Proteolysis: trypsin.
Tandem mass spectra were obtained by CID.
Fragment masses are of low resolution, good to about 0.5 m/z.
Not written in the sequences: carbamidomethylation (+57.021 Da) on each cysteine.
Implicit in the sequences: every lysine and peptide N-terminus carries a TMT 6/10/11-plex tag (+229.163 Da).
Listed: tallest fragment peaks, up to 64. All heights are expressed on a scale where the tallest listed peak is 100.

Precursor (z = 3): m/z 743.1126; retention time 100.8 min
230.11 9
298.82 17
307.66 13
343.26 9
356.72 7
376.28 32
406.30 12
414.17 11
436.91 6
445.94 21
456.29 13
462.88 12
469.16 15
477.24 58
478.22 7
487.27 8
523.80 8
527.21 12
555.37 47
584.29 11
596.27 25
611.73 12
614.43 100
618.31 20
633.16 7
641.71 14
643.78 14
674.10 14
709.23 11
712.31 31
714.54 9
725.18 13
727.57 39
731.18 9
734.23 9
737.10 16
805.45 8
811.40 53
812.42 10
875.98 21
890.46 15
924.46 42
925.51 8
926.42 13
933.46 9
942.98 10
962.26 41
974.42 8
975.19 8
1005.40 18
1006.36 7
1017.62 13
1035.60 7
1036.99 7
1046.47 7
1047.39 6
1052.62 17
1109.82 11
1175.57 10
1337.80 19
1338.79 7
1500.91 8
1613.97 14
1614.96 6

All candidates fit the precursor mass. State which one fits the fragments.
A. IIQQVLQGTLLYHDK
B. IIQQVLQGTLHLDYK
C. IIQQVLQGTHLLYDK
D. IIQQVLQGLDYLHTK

D

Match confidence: very strong
Assigned peaks:
y1	376.28
y2	477.24
y3	614.43
y3²⁺	307.66
y4	727.57
y5	890.46
y5²⁺	445.94
y6	1005.40
y8	1175.57
y14²⁺	942.98
b1	343.26
b2	456.29
b3	584.29
b4	712.31
b4²⁺	356.72
b5	811.40
b5²⁺	406.30
b6	924.46
b6²⁺	462.88
b7	1052.62
b7²⁺	527.21
b8	1109.82
b8²⁺	555.37
b9²⁺	611.73
b10	1337.80
b11	1500.91
b12	1613.97
b13²⁺	875.98
b14²⁺	926.42
y3-H2O	596.27
b7-NH3	1035.60
parent-H2O³⁺	737.10
y2 M+1	478.22
b5 M+1	812.42
b6 M+1	925.51
y6 M+1	1006.36
b10 M+1	1338.79
b12 M+1	1614.96